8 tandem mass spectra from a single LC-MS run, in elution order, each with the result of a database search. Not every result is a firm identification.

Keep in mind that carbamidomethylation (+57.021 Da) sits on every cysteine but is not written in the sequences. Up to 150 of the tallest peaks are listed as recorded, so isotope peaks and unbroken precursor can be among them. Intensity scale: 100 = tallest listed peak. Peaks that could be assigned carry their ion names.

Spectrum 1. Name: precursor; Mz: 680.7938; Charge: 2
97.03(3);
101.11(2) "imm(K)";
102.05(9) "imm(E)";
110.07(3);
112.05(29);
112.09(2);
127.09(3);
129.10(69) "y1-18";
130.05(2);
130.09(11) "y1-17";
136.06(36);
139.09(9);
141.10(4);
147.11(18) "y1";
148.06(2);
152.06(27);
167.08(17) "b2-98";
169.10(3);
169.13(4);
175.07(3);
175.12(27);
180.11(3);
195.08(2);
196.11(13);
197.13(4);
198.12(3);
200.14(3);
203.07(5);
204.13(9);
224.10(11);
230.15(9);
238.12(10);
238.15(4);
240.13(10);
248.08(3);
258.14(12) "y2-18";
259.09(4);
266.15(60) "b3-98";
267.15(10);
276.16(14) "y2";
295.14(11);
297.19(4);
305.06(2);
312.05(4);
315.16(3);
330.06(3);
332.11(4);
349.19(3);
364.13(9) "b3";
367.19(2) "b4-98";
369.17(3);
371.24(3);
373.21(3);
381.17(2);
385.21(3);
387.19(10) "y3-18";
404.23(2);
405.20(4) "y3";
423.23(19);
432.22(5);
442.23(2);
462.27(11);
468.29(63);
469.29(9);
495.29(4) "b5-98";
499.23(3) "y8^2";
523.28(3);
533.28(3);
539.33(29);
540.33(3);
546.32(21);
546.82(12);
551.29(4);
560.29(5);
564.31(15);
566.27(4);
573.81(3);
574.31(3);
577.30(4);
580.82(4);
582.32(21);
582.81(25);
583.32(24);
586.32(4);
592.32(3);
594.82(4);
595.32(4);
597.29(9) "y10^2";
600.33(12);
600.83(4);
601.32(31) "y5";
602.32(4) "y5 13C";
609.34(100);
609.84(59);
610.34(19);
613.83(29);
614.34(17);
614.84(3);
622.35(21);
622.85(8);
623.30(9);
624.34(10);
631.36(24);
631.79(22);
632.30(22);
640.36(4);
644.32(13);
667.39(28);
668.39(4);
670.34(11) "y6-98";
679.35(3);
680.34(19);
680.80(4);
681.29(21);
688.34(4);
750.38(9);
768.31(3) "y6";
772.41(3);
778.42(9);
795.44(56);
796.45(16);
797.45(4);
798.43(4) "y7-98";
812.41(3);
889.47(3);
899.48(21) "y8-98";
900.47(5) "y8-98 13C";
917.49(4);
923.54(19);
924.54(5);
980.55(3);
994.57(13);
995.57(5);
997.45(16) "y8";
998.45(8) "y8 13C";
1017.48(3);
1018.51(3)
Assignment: S(+79.97)PVTKS(+79.97)PVEEK
Estimated confidence: 99%
Could also be: -
Theoretical neutral mass: 1359.5724 Da
Matched intensity: 22%

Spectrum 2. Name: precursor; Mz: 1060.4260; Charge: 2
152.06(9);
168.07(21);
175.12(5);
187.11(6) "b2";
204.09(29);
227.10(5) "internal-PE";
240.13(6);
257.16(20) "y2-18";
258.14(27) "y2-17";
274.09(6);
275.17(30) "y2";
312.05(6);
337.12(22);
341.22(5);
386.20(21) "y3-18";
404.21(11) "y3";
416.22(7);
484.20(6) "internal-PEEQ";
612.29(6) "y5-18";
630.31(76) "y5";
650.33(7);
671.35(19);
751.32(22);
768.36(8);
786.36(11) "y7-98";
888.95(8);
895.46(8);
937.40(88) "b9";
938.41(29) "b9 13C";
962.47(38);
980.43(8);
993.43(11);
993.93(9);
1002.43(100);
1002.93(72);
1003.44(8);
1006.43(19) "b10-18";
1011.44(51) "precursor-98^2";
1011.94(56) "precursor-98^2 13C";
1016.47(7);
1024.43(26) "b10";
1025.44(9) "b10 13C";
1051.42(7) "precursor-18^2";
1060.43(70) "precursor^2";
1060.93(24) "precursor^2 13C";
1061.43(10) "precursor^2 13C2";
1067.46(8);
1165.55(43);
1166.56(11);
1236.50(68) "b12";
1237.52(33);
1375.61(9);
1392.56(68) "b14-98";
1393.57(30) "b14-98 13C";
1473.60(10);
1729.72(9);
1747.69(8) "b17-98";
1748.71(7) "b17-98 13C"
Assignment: SVYSDRGGDSPDSS(+79.97)PEEQK
Estimated confidence: 85%
Could also be: other (confidence 15%)
Theoretical neutral mass: 2118.8379 Da
Matched intensity: 58%

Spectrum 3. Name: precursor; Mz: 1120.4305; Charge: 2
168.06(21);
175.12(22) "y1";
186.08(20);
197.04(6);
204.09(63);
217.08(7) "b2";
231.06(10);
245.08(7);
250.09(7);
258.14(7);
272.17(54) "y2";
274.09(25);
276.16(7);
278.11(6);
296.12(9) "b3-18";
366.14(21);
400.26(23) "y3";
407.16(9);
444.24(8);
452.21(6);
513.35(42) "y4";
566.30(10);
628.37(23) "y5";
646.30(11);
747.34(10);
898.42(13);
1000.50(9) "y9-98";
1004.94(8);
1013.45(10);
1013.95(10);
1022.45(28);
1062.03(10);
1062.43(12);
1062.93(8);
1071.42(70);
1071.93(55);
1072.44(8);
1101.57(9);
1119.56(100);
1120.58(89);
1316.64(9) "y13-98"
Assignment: ESPES(+79.97)DTGSATTSS(+79.97)DDIKPR
Estimated confidence: 20%
Could also be: ESPES(+79.97)DTGSATTS(+79.97)SDDIKPR (confidence 20%); ES(+79.97)PESDTGSATTSS(+79.97)DDIKPR (confidence 10%); ESPESDT(+79.97)GSATTSS(+79.97)DDIKPR (confidence 10%); other (confidence 40%)

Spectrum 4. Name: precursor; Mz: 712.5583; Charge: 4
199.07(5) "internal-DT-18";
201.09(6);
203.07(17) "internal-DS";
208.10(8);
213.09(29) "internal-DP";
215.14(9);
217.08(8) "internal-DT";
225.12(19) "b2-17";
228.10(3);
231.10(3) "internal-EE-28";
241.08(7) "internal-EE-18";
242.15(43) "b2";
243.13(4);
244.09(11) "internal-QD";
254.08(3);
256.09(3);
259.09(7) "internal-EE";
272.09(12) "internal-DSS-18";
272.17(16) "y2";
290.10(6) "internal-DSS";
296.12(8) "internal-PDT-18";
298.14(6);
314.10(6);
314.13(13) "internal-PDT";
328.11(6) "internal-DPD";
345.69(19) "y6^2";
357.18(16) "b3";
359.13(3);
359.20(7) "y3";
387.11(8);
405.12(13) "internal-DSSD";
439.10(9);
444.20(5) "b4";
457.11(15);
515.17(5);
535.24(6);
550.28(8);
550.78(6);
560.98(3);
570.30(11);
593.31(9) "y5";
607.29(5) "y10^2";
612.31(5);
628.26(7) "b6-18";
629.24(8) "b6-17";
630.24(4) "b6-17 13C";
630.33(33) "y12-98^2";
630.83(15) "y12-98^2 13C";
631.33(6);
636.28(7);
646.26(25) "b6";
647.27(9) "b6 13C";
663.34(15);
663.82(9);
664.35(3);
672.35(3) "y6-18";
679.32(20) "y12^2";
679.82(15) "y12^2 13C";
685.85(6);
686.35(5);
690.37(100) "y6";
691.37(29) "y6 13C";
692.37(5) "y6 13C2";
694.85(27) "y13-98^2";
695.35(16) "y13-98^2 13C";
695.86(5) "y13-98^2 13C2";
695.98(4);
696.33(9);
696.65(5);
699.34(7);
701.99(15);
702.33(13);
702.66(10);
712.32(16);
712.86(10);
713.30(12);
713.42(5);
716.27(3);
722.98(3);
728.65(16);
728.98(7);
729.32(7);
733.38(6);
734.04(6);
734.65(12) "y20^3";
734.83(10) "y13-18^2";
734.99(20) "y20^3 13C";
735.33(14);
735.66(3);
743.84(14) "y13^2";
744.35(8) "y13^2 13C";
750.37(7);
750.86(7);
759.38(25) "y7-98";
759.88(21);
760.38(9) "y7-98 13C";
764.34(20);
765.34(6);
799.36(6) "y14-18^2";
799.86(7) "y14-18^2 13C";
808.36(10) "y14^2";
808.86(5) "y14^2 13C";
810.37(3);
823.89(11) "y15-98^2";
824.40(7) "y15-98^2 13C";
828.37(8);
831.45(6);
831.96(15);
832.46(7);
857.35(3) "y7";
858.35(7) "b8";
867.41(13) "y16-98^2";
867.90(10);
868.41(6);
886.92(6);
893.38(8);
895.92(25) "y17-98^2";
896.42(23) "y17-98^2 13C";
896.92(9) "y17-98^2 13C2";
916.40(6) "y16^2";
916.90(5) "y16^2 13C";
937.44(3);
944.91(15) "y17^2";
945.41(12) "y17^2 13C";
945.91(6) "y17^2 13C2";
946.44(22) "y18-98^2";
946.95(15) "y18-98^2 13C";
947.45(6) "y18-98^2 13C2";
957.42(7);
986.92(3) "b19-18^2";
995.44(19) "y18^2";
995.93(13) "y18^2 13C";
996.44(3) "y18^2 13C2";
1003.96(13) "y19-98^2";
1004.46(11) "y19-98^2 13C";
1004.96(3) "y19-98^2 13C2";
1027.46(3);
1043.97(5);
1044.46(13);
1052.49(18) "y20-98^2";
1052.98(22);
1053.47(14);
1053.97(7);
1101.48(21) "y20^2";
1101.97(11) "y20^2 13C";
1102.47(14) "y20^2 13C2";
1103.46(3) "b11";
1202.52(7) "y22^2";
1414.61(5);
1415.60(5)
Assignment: LQDSSDPDTGSEEEGSSRLS(+79.97)PPHSPR
Estimated confidence: 45%
Could also be: LQDSSDPDTGSEEEGSS(+79.97)RLSPPHSPR (confidence 45%); LQDSSDPDTGSEEEGS(+79.97)SRLSPPHSPR (confidence 5%)

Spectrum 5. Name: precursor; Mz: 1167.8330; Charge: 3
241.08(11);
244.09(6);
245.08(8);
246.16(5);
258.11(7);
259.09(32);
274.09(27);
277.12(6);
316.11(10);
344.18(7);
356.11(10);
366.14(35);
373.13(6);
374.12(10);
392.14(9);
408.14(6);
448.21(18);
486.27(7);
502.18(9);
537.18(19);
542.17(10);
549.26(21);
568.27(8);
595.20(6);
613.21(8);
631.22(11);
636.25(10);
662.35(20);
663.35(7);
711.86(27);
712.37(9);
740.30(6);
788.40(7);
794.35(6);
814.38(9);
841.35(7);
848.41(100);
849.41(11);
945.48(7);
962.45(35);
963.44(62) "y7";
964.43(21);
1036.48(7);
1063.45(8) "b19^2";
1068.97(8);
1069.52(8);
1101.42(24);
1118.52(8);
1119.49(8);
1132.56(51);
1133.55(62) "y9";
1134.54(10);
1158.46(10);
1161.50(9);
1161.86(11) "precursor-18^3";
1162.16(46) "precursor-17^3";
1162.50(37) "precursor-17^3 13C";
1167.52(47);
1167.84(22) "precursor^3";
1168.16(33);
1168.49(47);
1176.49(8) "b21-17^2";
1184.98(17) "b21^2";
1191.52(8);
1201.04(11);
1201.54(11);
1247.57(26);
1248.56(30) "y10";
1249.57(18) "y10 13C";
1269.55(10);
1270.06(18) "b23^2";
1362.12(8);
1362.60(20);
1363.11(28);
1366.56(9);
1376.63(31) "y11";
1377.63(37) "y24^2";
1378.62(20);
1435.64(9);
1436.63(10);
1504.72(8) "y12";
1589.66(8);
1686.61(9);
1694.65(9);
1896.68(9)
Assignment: GHCES(+79.97)PASHQPSALENNTKQDVAWT(+79.97)HAGRR
Estimated confidence: 40%
Could also be: GHCESPASHQPS(+79.97)ALENNTKQDVAWT(+79.97)HAGRR (confidence 15%); GHCESPAS(+79.97)HQPSALENNTKQDVAWT(+79.97)HAGRR (confidence 5%); other (confidence 40%)

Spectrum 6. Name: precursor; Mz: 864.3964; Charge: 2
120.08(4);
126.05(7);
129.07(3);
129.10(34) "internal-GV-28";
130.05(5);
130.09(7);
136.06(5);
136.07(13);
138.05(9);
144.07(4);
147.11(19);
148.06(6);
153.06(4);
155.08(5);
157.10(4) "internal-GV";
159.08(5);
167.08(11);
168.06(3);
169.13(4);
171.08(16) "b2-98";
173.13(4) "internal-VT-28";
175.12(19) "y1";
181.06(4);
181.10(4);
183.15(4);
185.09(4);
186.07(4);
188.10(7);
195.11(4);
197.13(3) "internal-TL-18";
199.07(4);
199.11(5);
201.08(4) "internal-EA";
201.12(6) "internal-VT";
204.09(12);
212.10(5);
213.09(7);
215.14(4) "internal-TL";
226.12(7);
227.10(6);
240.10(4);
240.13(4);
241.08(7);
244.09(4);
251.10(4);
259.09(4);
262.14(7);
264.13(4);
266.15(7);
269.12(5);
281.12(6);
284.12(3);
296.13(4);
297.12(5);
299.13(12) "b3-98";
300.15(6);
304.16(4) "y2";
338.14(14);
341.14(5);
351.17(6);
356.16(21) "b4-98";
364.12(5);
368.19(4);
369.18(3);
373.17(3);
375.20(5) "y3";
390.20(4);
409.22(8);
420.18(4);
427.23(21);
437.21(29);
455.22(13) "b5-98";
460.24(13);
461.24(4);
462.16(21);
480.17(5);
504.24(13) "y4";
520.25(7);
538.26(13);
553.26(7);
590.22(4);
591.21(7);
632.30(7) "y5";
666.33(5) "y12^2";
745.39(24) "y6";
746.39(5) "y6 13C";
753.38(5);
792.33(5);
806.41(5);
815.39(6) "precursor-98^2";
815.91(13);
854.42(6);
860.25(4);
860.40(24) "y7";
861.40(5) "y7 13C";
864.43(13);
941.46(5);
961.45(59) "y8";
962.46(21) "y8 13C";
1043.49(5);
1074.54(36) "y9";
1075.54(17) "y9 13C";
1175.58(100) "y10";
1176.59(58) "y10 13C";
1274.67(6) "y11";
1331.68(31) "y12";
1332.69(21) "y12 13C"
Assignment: S(+79.97)TQGVTLTDLQEAER
Estimated confidence: 70%
Could also be: ST(+79.97)QGVTLTDLQEAER (confidence 25%)

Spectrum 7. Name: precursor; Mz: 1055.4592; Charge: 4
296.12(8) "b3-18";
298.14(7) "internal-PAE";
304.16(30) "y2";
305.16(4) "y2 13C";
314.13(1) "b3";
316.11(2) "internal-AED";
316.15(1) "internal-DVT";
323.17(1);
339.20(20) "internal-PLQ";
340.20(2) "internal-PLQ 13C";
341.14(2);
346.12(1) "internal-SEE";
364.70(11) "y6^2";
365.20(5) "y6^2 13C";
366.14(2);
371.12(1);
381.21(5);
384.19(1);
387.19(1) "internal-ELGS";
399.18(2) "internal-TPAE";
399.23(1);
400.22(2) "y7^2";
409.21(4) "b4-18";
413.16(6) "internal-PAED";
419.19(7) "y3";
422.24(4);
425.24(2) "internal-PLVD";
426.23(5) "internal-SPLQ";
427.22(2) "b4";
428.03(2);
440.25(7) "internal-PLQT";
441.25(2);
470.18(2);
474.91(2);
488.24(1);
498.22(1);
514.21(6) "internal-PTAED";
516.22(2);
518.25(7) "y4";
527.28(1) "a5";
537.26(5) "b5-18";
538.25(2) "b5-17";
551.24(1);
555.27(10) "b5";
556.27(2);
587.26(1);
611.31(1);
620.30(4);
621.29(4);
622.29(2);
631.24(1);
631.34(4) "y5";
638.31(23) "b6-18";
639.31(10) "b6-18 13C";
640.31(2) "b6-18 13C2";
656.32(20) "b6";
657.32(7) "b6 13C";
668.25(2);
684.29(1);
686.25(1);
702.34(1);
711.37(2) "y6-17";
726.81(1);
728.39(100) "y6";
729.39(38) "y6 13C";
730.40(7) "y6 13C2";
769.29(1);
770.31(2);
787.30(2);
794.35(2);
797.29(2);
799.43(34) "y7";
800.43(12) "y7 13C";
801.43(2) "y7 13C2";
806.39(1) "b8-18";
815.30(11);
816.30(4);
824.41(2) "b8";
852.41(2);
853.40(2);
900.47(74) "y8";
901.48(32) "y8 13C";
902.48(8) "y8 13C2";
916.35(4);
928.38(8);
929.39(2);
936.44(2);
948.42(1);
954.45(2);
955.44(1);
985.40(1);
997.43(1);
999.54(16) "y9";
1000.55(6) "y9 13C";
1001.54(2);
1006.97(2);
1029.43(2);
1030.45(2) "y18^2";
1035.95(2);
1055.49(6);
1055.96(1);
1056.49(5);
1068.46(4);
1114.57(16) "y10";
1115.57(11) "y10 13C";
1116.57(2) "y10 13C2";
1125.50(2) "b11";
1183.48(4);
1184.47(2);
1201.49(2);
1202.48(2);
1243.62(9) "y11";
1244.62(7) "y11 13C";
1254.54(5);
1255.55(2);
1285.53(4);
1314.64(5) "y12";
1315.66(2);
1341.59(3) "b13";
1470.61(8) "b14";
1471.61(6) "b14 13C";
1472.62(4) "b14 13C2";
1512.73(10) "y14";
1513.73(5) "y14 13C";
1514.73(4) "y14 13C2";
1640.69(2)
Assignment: ESPLQTPAEDGSEELGSETSDAKS(+79.97)T(+79.97)PTAEDVTAPLVDER
Estimated confidence: 35%
Could also be: ESPLQTPAEDGSEELGS(+79.97)ETSDAKST(+79.97)PTAEDVTAPLVDER (confidence 10%); ESPLQTPAEDGSEELGSETS(+79.97)DAKST(+79.97)PTAEDVTAPLVDER (confidence 10%); ESPLQTPAEDGSEELGS(+79.97)ETSDAKS(+79.97)TPTAEDVTAPLVDER (confidence 5%); other (confidence 40%)

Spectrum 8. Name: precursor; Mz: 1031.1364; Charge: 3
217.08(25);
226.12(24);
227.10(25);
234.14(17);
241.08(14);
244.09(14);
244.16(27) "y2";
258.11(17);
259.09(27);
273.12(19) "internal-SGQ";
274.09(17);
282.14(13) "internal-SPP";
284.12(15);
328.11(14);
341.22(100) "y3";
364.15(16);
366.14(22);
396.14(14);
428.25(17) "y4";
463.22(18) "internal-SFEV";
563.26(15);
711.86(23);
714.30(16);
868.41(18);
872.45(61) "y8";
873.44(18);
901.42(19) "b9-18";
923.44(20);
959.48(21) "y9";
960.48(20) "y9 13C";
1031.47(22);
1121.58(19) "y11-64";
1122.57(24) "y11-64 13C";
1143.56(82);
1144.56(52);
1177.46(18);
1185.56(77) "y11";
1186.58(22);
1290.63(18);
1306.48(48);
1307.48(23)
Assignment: ASGQSFEVILKS(+79.97)PSDLS(+79.97)PESPM(+15.99)LSSPPK
Estimated confidence: 15%
Could also be: ASGQS(+79.97)FEVILKSPSDLS(+79.97)PESPM(+15.99)LSSPPK (confidence 15%); AS(+79.97)GQSFEVILKSPSDLS(+79.97)PESPM(+15.99)LSSPPK (confidence 10%); ASGQS(+79.97)FEVILKS(+79.97)PSDLSPESPM(+15.99)LSSPPK (confidence 5%); other (confidence 55%)

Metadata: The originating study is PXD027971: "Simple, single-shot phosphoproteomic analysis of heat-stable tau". Species in the dataset: Macaca mulatta and Rattus norvegicus. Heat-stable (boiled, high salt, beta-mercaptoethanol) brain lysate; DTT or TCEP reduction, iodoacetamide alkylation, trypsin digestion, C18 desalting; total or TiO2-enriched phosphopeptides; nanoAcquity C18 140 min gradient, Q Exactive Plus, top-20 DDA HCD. Sample conditions: material: dorsolateral prefrontal cortex; time: 19.5 years of age; age group: aged, low tau phosphorylation; extract: heat-stable fraction, TiO2 phosphopeptide enrichment. The digestion used trypsin.